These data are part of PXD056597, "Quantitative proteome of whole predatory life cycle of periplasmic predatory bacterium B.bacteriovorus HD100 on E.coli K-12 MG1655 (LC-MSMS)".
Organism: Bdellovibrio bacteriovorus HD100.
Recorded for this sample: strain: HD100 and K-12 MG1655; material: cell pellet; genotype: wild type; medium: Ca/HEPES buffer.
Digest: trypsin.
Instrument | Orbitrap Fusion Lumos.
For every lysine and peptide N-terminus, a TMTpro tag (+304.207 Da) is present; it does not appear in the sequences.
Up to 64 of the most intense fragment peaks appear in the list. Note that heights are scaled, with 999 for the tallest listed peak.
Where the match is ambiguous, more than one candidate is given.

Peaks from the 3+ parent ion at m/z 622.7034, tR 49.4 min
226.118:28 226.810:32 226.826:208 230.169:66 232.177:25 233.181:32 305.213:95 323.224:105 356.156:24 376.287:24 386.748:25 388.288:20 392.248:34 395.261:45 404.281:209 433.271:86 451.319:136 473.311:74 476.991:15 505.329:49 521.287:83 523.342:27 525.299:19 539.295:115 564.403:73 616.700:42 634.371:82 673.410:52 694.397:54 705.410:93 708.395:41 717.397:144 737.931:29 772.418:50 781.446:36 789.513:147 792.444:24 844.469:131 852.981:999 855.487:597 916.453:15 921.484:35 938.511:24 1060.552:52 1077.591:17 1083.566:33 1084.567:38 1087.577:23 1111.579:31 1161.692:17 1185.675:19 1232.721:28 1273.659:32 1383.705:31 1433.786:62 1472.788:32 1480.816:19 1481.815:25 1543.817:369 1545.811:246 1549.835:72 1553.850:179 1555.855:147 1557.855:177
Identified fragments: 451.319 = y1, 564.403 = y2, 789.513 = y4, 395.261 = y4++, 473.311 = y5++, 1161.692 = y7, 1232.721 = y8, 673.410 = y9++, 737.931 = y10++, 392.248 = b1, 521.287 = b2, 634.371 = b3, 705.410 = b4, 792.444 = b5, 921.484 = b6, 1077.591 = b7, 539.295 = b7++, 708.395 = b10++, 386.748 = y4-NH3++, 1060.552 = b7-NH3, 616.700 = prec-H2O+++, 305.213 = intact tag
Best hit: SELASERPQIK (99%)
PTMs: only the fixed ones | Formula: C69[13C]14H142N18[15N]4O25 | Error: +0.9 ppm | Intensity explained: 23% | Backbone bonds with an ion: 9 of 10 | Protein: Tetratricopeptide repeat protein (Bd0831, Q6MPL8) | Location: 80-90 | Organism: Bdellovibrio bacteriovorus | Neutral mass: 1865.088 Da | Order not fixed by the main ion series: P8-Q9